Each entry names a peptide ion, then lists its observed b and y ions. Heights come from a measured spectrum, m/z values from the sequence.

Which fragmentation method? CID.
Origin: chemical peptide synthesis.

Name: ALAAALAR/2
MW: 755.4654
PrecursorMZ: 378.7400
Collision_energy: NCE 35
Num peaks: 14
175.119 3 y1
185.128 38 b2
246.156 10 y2
256.166 16 b3
286.679 8 y6^2
327.203 22 b4
343.221 14 y7^2
359.240 14 y3
398.240 14 b5
430.277 29 y4
501.314 34 y5
511.324 13 b6
572.352 100 y6
582.361 4 b7

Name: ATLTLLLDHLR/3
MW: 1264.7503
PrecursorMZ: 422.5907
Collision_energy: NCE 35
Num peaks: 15
173.092 14 b2
213.135 2 y3^2
270.648 2 y4^2
286.176 1 b3
327.190 18 y5^2
383.732 13 y6^2
387.224 3 b4
440.274 12 y7^2
490.798 39 y8^2
500.308 3 b5
540.289 4 y4
547.340 100 y9^2
597.864 12 y10^2
613.392 5 b6
653.373 2 y5

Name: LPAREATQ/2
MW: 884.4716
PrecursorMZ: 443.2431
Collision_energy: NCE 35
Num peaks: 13
147.076 10 y1
211.144 5 b2
248.124 10 y2
302.656 3 y5^2
370.208 1 b7^2
386.701 100 y7^2
438.282 5 b4
567.325 4 b5
604.305 2 y5
638.362 15 b6
675.342 14 y6
739.410 34 b7
772.395 18 y7

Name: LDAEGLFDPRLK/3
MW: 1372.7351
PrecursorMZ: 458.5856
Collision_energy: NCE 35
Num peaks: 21
229.118 15 b2
257.179 21 y4^2
260.197 1 y2
300.155 2 b3
314.692 1 y5^2
388.227 4 y6^2
416.298 1 y3
429.198 3 b4
444.769 9 y7^2
473.279 22 y8^2
486.219 1 b5
513.351 11 y4
537.801 10 y9^2
557.780 4 b10^2
573.319 100 y10^2
599.304 2 b6
614.322 2 b11^2
628.378 2 y5
630.833 51 y11^2
775.446 2 y6
861.399 4 b8